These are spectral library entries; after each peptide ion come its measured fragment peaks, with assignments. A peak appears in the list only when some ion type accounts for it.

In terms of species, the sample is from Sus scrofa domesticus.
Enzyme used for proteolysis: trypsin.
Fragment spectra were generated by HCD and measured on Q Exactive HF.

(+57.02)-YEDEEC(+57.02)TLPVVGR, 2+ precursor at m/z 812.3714
136.076 52 imm Y
158.093 17 y1-NH3+
169.134 22 internal-PV-CO
175.119 58 y1+
193.098 999 a1+
197.129 34 internal-PV
215.115 25 y2-NH3+
217.082 17 internal-ED-CO
232.140 224 y2+
241.082 17 internal-EE-H2O
245.077 47 internal-ED
259.094 14 internal-EE
296.198 26 internal-PVV
314.183 28 y3-NH3+
322.140 386 a2+
331.209 104 y3+
332.127 16 b2-H2O+
350.135 202 b2+
356.109 22 internal-EDE-H2O
374.120 64 internal-EDE
430.280 34 y4+
465.162 193 b3+
503.164 17 internal-EDEE
510.303 41 y5-NH3+
527.330 745 y5+
566.213 28 a4+
594.205 125 b4+
640.414 146 y6+
695.253 20 a5+
705.238 19 b5-H2O+
723.246 150 b5+
741.462 174 y7+
883.284 20 b6+
884.474 14 y8-NH3+
901.492 320 y8+
966.323 30 b7-H2O+
1012.524 38 y9-H2O+
1030.536 223 y9+
1141.559 46 y10-H2O+
1159.580 165 y10+
1256.597 29 y11-H2O+
1257.594 33 y11-H2O+ isotope
1274.607 425 y11+
1403.644 115 y12+
P(correct): 0.85